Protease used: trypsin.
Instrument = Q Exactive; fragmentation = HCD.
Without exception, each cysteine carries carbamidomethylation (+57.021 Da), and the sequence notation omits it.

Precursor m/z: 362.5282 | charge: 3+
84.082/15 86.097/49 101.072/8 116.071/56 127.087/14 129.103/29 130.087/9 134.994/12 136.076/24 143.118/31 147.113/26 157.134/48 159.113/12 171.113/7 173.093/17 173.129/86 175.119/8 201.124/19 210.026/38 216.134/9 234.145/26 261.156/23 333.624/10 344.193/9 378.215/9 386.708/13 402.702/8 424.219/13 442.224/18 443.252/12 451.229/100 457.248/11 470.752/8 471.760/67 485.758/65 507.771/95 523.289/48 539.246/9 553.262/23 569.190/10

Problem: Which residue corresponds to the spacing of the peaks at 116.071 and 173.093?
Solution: The difference is 57.022, which corresponds to glycine (G), residue mass 57.021.

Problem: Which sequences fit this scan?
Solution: ALERERASGP
Match confidence: 99%

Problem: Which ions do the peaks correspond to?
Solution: 86.097 is imm(L/I) | 116.071 is y1 | 157.134 is a2 | 173.093 is y2 | 378.215 is b6 2+ | 386.708 is y7 2+ | 442.224 is y8-H2O 2+ | 451.229 is y8 2+ | 457.248 is b8 2+ | 485.758 is b9 2+ | 507.771 is y9 2+

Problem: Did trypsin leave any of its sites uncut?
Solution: 2 (after R4 and R6).